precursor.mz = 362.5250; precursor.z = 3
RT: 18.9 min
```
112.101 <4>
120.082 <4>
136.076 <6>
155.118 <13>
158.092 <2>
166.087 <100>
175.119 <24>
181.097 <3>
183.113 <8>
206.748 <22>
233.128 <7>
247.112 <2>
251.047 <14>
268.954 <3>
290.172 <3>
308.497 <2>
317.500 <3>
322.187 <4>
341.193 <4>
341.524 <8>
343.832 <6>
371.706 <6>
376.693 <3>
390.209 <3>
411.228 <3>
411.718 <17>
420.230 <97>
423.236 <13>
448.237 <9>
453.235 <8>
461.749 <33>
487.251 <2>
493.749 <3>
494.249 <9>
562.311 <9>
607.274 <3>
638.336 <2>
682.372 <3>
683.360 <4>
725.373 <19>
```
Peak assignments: imm F at 120.082 | imm Y at 136.076 | y1-17 at 158.092 | y1 at 175.119 | b2-64 at 183.113 | b2 at 247.112 | y4^2 at 290.172 | y2 at 322.187 | prec-64^3 at 341.193 | y5^2 at 371.706 | y6-18^2 at 411.228 | y6-17^2 at 411.718 | y6^2 at 420.230 | y3 at 423.236 | y7-64^2 at 461.749 | y7^2 at 493.749 | y4-17 at 562.311 | y5-17 at 725.373
Suggested sequence: VM[Oxidation]PYRTFR
Match confidence: 99%
Lower-ranked matches: none close
Mods: oxidation on M2
Chemical formula: C49H76N14O12S
Monoisotopic mass: 1084.5488 Da
Backbone bonds with an ion: 7 of 7
Residues whose order the peaks leave open: none

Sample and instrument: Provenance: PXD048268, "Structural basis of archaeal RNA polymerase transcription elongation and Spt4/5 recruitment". Organism: Pyrococcus furiosus. Experimental condition: material: His-tag affinity eluate from cell lysate; genotype: His-tagged rpoD (RNA polymerase subunit D); treatment: pulldown bait: His-tagged RNA polymerase; time: 12 hours growth; medium: half-strength SME with yeast extract, peptone, pyruvate; setting: 95 °C, anaerobic. Proteolysis: trypsin. Measured on Q Exactive HF.